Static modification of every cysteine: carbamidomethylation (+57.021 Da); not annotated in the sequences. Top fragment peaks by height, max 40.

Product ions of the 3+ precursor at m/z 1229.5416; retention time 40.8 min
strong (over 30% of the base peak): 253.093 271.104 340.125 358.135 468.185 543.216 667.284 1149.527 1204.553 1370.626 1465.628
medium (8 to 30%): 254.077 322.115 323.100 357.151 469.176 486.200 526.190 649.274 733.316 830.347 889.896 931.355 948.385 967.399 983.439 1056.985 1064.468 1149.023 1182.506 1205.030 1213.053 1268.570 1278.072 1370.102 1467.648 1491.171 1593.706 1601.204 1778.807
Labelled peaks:
- y5, 667.284
- y6 +Y, 830.347
- y7 +H, 967.399
- y9 +SQ, 1182.506
- y11 +PW, 1465.628
- y11++, 733.316
- y12 +K, 1593.706
- y14 +GQ, 1778.807
- y14++, 889.896
- y18++, 1149.023
- y19++ +Q, 1213.053
- y21++ +WQ, 1370.102
- y23++ +NQ, 1491.171
- y25++ +GY, 1601.204
- b2 +[+27.9949]-NQ, 271.104
- b3 +S, 358.135
- b4 +Q, 486.200
- b5 +G, 543.216
- b8 +YNQ, 948.385
- y19-NH3++, 1204.553
- y20-NH3++, 1268.570
- b2-H2O, 253.093
- b2-NH3, 254.077
- b3-H2O, 340.125
- b4-H2O, 468.185
- b4-NH3, 469.176
- b5-NH3, 526.190
- b8-NH3, 931.355
- y18++ iso1, 1149.527
Best candidate: [+27.9949]-NQSQGYNQWQQGQFWGQKPWSQHYHQGYY
Match confidence: strong
Modified residues: formylation on the N-terminus
Formula: C169H216N48O48
Theoretical neutral mass: 3685.5937 Da
Error: +2.5 ppm
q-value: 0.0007
Source protein: Heterogeneous nuclear ribonucleoprotein U (Hnrnpu, Q8VEK3)
Residues: 772-800
Precursor neutral mass: 3685.603 Da
Residues whose order the peaks leave open: N1-Q2, N7-Q8, W9-Q10, G12-W15, G16-Q17, P19-W20, S21-Q22, H25-Y29

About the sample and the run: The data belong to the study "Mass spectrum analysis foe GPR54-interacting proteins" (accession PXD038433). The sample originates from Mus musculus. The sample: strain: RAW264.7; material: macrophage cell line whole-cell lysate; time: 20 minutes; extract: anti-Gpr54 immunoprecipitation, on-bead tryptic digest. Peptides were produced with trypsin as the protease. The measurements used Q Exactive as the mass spectrometer and HCD for fragmentation.